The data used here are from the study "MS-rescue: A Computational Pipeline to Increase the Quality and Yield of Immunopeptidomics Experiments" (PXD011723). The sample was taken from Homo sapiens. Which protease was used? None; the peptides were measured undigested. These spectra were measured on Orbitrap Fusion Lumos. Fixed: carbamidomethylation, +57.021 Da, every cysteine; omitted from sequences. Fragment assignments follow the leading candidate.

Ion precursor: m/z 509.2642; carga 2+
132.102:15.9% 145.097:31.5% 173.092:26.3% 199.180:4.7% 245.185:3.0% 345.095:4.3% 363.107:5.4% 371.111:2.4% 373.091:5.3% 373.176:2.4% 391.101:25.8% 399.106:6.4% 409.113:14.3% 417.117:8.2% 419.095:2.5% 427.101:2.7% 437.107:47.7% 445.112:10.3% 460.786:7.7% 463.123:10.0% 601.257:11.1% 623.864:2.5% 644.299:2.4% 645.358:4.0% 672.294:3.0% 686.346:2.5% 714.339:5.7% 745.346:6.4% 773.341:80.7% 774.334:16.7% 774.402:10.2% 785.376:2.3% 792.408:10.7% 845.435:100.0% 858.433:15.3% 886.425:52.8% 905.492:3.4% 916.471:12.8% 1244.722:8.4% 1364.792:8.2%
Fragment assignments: 132.102 (y1 +L); 245.185 (y2 +I); 645.358 (y5 +RDE); 774.402 (y6 +E); 845.435 (y7 +A); 916.471 (y8 +A); 173.092 (b2 +TA); 644.299 (b6); 773.341 (b7 +E); 886.425 (b8 +I); 145.097 (a2); 745.346 (a7); 858.433 (a8)
Leading candidate: TAAERDEIL [near certain, 99%]
Modifications: none
Calculated mass: 1016.5138 Da
Intensity explained: 61%
Bonds covered: 7 of 8
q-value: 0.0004
Observed mass: 1016.514 Da
Order not shown by the fragments: R5-D6